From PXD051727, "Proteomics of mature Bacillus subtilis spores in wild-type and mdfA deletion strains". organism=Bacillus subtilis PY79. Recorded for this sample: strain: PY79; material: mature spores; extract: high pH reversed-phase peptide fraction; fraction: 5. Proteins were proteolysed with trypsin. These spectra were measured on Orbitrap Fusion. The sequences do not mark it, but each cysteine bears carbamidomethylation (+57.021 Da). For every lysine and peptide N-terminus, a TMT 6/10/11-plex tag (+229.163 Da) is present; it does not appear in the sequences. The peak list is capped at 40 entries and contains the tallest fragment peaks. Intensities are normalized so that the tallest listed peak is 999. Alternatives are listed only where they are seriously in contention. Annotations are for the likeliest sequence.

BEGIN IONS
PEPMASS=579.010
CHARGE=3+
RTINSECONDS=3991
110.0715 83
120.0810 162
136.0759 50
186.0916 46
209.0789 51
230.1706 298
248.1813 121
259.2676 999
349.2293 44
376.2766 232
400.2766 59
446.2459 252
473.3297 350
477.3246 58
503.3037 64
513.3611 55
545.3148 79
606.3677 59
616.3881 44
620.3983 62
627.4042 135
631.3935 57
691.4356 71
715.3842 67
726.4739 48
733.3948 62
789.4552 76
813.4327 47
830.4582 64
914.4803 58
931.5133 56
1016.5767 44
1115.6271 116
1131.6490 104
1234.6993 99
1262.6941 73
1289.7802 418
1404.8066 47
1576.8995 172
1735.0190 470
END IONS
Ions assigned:
376.2766 → y1 +K
473.3297 → y2 +P
620.3983 → y3 +F
691.4356 → y4 +A
1289.7802 → y9
1404.8066 → y10 +N[+0.9840]
446.2459 → b2 +TN[+0.9840]
830.4582 → b5 +LRD
931.5133 → b6 +T
1115.6271 → b8 +IA
1262.6941 → b9 +F
813.4327 → b5-NH3
914.4803 → b6-NH3
1234.6993 → a9
1735.0190 → p
120.0810 → imm(F)
230.1706 → whole tag
Best hit: TN[+0.9840]LRDTIAFPK
Certainty: very strong
Modifications: deamidation on N2 | Molecular formula: C73[13C]8H133N17[15N]2O22 | Share of listed intensity explained: 53% | Backbone bonds with an ion: 8 of 10 | Source protein: Aspartate--tRNA(Asp/Asn) ligase (aspS, O32038) | Species: Bacillus subtilis | Residues whose order the peaks leave open: L3-D5